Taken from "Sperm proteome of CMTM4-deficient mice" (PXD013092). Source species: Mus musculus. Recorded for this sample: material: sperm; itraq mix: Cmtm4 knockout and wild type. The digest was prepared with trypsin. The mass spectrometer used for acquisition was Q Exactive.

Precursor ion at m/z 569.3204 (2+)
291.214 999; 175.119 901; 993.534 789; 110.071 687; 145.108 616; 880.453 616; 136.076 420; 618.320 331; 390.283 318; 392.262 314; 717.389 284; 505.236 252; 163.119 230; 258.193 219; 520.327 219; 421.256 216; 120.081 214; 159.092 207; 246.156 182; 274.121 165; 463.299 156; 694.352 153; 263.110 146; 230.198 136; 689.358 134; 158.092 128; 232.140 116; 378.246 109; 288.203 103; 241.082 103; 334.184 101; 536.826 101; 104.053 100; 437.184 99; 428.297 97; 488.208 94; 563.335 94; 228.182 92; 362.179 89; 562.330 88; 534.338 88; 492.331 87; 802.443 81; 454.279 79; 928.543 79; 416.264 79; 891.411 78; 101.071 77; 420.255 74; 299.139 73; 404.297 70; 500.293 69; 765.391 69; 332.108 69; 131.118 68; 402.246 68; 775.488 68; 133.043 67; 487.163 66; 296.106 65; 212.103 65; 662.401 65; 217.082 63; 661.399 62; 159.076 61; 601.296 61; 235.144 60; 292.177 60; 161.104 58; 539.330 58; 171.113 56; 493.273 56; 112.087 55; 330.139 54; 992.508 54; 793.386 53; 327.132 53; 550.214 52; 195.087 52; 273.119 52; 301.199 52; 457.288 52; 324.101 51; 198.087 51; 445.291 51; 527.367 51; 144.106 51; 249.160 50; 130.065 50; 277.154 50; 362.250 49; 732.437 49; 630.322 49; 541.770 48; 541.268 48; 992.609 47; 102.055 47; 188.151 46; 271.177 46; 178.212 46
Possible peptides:
1. [iTRAQ4plex]-LYVIGTGDR - 0.98
Molecular formula: C48[13C]3H84N13[15N]O15 | Theoretical neutral mass: 1136.6312 Da | Backbone bonds with an ion: 5 of 8 | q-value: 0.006 | Taxon: Mus musculus | Residues the ladder does not order: G5-D8
Ions assigned:
175.119 y1
505.236 y5
618.320 y6
717.389 y7
880.453 y8
258.193 b1
421.256 b2
520.327 b3
158.092 y1-NH3
273.119 y2-NH3
330.139 y3-NH3
488.208 y5-NH3
601.296 y6-NH3
230.198 a1
492.331 a3
112.087 immonium R-NH3
136.076 immonium Y
145.108 cleaved tag